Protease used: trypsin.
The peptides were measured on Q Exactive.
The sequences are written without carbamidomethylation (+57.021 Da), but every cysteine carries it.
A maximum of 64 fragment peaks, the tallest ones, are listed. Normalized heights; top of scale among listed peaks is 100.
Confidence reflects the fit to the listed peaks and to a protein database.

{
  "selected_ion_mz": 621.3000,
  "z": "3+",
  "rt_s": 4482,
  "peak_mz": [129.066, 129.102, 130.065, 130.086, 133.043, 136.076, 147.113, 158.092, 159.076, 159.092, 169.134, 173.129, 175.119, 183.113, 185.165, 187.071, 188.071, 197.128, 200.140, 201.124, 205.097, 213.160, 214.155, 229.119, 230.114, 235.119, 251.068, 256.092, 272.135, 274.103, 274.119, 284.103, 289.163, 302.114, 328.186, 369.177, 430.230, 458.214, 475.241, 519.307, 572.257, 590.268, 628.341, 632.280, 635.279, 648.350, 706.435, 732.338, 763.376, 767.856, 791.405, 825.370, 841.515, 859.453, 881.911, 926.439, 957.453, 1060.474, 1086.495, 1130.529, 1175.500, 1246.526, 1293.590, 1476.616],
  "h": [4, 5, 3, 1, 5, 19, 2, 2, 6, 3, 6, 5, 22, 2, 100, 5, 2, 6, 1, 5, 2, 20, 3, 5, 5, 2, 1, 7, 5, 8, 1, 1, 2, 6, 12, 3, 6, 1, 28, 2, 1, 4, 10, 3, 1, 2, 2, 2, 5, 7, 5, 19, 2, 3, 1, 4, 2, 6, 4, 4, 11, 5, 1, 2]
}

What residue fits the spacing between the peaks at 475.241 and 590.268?
Here the gap is 115.027, a match for aspartate (D) with its residue mass of 115.027.

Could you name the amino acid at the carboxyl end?
R (arginine).

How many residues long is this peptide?
The peptide is 15 residues long.

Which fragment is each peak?
175.119 y1 +R, 289.163 y2 +N, 475.241 y3 +W, 590.268 y4 +D, 859.453 y6 +LR, 430.230 y6²⁺, 632.280 y9²⁺ +CED, 732.338 y11²⁺ +SL, 767.856 y12²⁺ +A, 825.370 y13²⁺ +D, 881.911 y14²⁺ +I, 213.160 b2 +VI, 328.186 b3 +D, 158.092 y1-NH3, 272.135 y2-NH3, 458.214 y3-NH3, 572.257 y4-H2O, 957.453 y7-NH3, 1086.495 y8-NH3, 1246.526 y9-NH3, 185.165 a2, 159.076 int. AS, 173.129 int. SL-CO, 183.113 int. SL-H2O, 187.071 int. DA, 201.124 int. SL, 229.119 int. ID, 256.092 int. DAS-H2O, 274.103 int. DAS, 274.119 int. DW-CO, 302.114 int. DW, 133.043 Imm-C(cam), 159.092 Imm-W

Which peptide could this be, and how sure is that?
1. VIDASLCEDLRDWNR (0.99)

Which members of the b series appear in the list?
b2 and b3.

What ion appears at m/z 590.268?
m/z 590.268 is labelled y4, which refers to the last 4 residues (DWNR), charge 1+.

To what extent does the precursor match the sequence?
m/z (calc) = 621.3002; error = -0.4 ppm.